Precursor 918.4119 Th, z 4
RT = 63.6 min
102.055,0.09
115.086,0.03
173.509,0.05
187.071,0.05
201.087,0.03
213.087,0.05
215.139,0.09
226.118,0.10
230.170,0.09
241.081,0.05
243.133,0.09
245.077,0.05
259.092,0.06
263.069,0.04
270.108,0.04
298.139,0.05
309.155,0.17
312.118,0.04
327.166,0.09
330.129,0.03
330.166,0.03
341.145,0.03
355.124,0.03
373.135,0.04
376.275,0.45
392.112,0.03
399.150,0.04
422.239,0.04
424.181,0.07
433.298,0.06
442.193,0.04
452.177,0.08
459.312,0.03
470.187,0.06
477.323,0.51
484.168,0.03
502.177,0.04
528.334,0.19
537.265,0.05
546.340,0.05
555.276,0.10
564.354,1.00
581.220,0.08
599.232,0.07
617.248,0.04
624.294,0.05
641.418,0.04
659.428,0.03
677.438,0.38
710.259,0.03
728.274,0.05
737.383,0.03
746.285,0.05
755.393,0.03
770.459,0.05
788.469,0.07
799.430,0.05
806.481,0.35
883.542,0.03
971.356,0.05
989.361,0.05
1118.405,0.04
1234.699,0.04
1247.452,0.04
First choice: EAEGTEEGGEEEDDEEM[+15.9949]DPQTIDSLIELSTK[+229.1629] (leaning, 70%); EAEGTEEGGEEEDDEEMDP[+15.9949]QTIDSLIELSTK[+229.1629] (doubtful, 20%)
Protein's organism: Homo sapiens
Neutral mass: 3669.618 Da
Peak annotations (best match):
| m/z | ion |
|---|---|
| 102.055 | a1 |
| 187.071 | internal-EG |
| 201.087 | b2 |
| 213.087 | internal-DP |
| 215.139 | internal-TI |
| 226.118 | internal-PQ |
| 230.170 | tag ion |
| 241.081 | internal-EE-H2O |
| 243.133 | internal-IE |
| 245.077 | internal-ED |
| 259.092 | internal-EE |
| 263.069 | internal-M[+15.9949]D |
| 309.155 | internal-PQT-H2O |
| 312.118 | b3-H2O |
| 327.166 | internal-PQT |
| 330.129 | b3 |
| 330.166 | internal-TID |
| 341.145 | internal-DPQ |
| 373.135 | internal-EEGG |
| 376.275 | y1 |
| 392.112 | internal-EM[+15.9949]D |
| 442.193 | internal-DPQT |
| 459.312 | y2-H2O |
| 470.187 | b5-H2O |
| 477.323 | y2 |
| 546.340 | y3-H2O |
| 555.276 | internal-PQTID |
| 564.354 | y3 |
| 599.232 | b6-H2O |
| 659.428 | y4-H2O |
| 677.438 | y4 |
| 728.274 | b7-H2O |
| 746.285 | b7 |
| 788.469 | y5-H2O |
| 806.481 | y5 |
| 971.356 | b10-H2O |
| 989.361 | b10 |
| 1118.405 | b11 |
| 1234.699 | y9 |
| 1247.452 | b12 |

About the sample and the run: The analysed material came from Homo sapiens. The sample: material: pituitary tumour tissue; clinical group: non-functioning pituitary tumour; extract: TiO2 phosphopeptide enrichment; tmt channels: non-invasive/non-recurrent (126), invasive (127, 129), recurrent (130); fraction: bRPLC fraction 5. Digestion was done with trypsin. Precursors were fragmented using HCD; instrument: LTQ Orbitrap.